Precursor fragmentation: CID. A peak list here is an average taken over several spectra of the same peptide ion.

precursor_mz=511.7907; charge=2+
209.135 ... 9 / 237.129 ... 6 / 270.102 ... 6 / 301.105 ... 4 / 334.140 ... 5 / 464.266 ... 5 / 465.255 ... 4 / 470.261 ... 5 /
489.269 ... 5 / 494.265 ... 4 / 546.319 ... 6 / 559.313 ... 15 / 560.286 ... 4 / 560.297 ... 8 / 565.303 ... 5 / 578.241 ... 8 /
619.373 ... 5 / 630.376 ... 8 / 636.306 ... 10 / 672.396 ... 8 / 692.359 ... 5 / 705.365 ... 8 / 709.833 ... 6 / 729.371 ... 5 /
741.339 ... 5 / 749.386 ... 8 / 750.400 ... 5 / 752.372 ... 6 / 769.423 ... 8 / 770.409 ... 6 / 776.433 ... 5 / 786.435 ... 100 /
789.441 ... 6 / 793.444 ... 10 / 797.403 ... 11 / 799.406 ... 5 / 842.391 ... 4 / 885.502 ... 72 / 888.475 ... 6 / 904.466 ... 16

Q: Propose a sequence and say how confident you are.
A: HVNIGDLVR
Certainty: very high, 99%
Not ruled out: none

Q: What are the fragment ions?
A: y5 = 559.31; y6 +I = 672.40; y7 +N = 786.44; y8 +V = 885.50; b2 +HV = 237.13; b4 +NI = 464.27; b6 +GD = 636.31; b7 +L = 749.39; y7-NH3 = 769.42; b3-NH3 = 334.14; a2 = 209.14; b7 isotope = 750.40